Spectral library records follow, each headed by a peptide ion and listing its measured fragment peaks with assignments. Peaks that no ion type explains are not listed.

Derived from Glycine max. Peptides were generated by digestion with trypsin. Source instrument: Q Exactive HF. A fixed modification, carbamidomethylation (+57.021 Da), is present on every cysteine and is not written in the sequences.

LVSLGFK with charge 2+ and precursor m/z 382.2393
86.097: 100 = immonium L/I
185.165: 62 = a2
551.318: 36 = y5
72.082: 35 = immonium V
351.202: 21 = y3
258.144: 15 = internal SLG
147.113: 15 = y1
129.102: 12 = y1-H2O
213.160: 10 = b2
294.181: 9 = y2
120.081: 8 = immonium F
650.387: 7 = y6
173.128: 7 = internal SL-CO
201.123: 7 = internal SL
464.286: 5 = y4
84.081: 5 = immonium K-NH3
130.086: 4 = y1-NH3
177.102: 4 = internal GF-CO
276.170: 2 = y2-H2O
187.108: 2 = internal VS
405.212: 1 = internal SLGF
533.304: 1 = y5-H2O
282.181: 1 = b3-H2O
205.097: 1 = internal GF
P(correct): 0.99

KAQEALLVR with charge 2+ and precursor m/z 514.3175
84.081: 100 = immonium K-NH3
86.097: 60 = immonium L/I
72.082: 32 = immonium V
899.530: 25 = y8
175.119: 19 = y1
828.491: 16 = y7
571.392: 12 = y5
700.435: 11 = y6
101.108: 9 = a1
84.045: 8 = immonium E-H2O
200.139: 6 = b2
102.055: 5 = immonium E
183.113: 5 = b2-NH3
101.071: 5 = immonium Q
387.272: 5 = y3
500.356: 4 = y4
274.186: 3 = y2
182.129: 3 = b2-H2O
311.171: 3 = b3-NH3
811.466: 2 = y7-NH3
310.188: 2 = b3-H2O
158.093: 2 = y1-NH3
329.144: 2 = internal AQE
328.197: 2 = b3
P(correct): 0.99

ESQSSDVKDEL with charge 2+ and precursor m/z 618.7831
101.071: 100 = immonium Q
86.097: 56 = immonium L/I
504.265: 53 = y4
199.071: 45 = b2-H2O
327.130: 42 = b3-H2O
132.102: 38 = y1
102.055: 33 = a1
892.426: 25 = y8
290.099: 21 = internal SSD
805.390: 20 = y7
603.332: 19 = y5
189.087: 15 = a2
414.162: 14 = b4-H2O
718.355: 14 = y6
243.133: 13 = y2-H2O
501.742: 13 = y9-H2O 2+
217.082: 12 = b2
389.165: 10 = internal SSDV
486.259: 9 = y4-H2O
373.171: 9 = internal KDE
545.255: 9 = y10-H2O 2+
343.197: 7 = internal DVK
355.160: 6 = internal KDE-H2O
458.222: 4 = internal DVKD
P(correct): 0.99